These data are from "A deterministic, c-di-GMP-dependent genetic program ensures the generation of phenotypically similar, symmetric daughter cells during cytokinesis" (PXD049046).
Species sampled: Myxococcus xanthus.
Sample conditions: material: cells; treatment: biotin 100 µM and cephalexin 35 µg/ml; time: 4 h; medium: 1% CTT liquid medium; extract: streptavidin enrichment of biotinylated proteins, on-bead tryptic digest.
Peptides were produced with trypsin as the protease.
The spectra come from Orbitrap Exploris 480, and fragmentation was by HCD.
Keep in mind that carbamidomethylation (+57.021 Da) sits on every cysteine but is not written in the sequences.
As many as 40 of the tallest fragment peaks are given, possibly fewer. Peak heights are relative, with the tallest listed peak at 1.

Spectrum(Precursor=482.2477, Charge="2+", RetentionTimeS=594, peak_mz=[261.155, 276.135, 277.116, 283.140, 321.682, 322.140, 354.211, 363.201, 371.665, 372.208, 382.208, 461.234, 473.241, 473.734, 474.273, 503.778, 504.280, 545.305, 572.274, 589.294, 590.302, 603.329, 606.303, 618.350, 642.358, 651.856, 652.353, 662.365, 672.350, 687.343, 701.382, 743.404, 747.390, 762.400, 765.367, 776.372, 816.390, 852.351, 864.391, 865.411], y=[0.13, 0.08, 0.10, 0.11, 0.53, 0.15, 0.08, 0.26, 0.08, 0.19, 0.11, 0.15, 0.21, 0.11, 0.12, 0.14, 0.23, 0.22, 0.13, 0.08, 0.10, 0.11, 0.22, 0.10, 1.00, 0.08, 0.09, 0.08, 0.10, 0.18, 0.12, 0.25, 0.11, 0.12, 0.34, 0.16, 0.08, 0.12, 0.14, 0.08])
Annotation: 261.155 is y2 | 474.273 is y4 | 545.305 is y5 | 642.358 is y6 | 321.682 is y6^2 | 743.404 is y7 | 372.208 is y7^2 | 322.140 is b3 | 363.201 is y7-18^2 | 473.241 is prec-18^2 | 473.734 is prec-17^2 | 283.140 is PAN internal | 382.208 is PANV internal
Rank 1: GYTPANVNK
Estimated probability: 99%
Elemental formula: C42H66N12O14
Calculated monoisotopic mass: 962.4821 Da
Backbone bonds with an ion: 5 of 8
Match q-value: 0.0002
Protein: DNA-directed RNA polymerase subunit alpha (rpoA, Q1D748)
Position in protein: 157-165
Species: Myxococcus xanthus
Order taken from the database: G1-Y2, N6-V7, N8-K9